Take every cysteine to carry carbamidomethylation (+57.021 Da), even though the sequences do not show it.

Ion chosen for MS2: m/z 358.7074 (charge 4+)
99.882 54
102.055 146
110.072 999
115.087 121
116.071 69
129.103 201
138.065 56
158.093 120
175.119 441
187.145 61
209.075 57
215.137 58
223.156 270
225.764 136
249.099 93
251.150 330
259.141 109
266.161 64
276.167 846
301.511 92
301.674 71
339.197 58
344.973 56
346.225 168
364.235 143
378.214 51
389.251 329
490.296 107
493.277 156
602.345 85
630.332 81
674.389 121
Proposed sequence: HLLEHKPSTLTR
Confidence: 0.99
Calculated monoisotopic mass: 1430.7994 Da | Precursor error: +0.8 ppm | Intensity explained: 81% | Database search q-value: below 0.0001 | Precursor neutral mass: 1430.800 Da
Explained peaks:
y1: 175.119
y2: 276.167
y3: 389.251
y4: 490.296
y6: 674.389
b2: 251.150
b3: 364.235
b4: 493.277
b5: 630.332
y1-NH3: 158.093
y2-NH3: 259.141
b3-H2O: 346.225
a2: 223.156
a5: 602.345
int TL-CO: 187.145
int TL: 215.137
int HK: 266.161
imm E: 102.055
imm H: 110.072

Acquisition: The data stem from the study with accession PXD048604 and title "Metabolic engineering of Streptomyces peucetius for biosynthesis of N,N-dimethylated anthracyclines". The sample originates from Streptomyces peucetius subsp. caesius. The protease here was trypsin. Peptides were fragmented with HCD and the spectra were recorded on Q Exactive HF.